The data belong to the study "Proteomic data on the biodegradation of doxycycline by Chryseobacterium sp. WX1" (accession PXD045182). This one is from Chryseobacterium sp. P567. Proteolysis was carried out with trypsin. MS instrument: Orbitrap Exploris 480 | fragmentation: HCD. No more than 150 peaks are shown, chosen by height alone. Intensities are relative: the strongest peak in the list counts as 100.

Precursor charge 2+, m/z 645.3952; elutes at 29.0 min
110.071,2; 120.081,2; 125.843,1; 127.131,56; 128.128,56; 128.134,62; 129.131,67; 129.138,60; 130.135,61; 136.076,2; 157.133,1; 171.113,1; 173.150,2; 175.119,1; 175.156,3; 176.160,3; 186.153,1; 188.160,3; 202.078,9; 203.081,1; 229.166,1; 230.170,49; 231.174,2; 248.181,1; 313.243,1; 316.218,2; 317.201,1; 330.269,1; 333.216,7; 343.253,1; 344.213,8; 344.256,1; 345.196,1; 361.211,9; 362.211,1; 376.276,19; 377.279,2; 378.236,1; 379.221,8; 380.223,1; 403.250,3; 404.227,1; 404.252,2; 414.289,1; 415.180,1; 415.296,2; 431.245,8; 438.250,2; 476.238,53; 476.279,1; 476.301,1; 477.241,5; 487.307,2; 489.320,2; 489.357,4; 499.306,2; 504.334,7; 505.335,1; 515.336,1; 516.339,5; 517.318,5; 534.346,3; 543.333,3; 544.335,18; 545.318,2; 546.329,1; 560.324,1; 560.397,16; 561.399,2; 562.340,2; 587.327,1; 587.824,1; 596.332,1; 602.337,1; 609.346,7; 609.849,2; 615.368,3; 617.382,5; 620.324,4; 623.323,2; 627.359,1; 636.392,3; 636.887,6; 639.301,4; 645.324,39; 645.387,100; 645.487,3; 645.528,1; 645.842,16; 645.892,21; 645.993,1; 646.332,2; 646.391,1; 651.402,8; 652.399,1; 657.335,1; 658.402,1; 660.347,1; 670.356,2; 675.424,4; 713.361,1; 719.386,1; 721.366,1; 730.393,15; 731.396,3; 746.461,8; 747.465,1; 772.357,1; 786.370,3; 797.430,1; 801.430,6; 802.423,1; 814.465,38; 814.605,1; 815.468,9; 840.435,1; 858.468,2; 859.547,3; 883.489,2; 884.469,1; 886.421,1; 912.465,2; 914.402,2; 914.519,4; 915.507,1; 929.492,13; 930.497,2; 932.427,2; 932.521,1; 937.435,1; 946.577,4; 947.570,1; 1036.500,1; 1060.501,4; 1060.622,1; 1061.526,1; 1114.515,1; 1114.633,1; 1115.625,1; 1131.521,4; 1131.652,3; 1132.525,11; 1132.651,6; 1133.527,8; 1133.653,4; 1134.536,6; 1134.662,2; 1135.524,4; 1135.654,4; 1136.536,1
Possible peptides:
1. [+229.1629]-NSIADALK[+229.1629] [high]
PTMs: a TMT 6/10/11-plex tag on the N-terminus and a TMT 6/10/11-plex tag on K8
Calculated mass: 1288.7756 Da
Share of listed intensity explained: 49%
Bonds covered: 7 of 7
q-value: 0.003
Termini: one end was not made by the enzyme
Marked peaks:
reporter: 127.131
reporter: 128.128
reporter: 128.134
reporter: 129.131
reporter: 129.138
reporter: 130.135
tag ion: 230.170
tag ion 13C: 231.174
a1: 316.218
b1: 344.213
y1: 376.276
y1 13C: 377.279
a2: 403.250
b2: 431.245
y2: 489.357
a3: 516.339
y3: 560.397
y3 13C: 561.399
b4: 615.368
prec-H2O(2+): 636.392
prec-NH3(2+): 636.887
y4-NH3: 658.402
y4: 675.424
b5-NH3: 713.361
b5: 730.393
b5 13C: 731.396
y5: 746.461
y5 13C: 747.465
b6: 801.430
y6: 859.547
b7: 914.519
y7: 946.577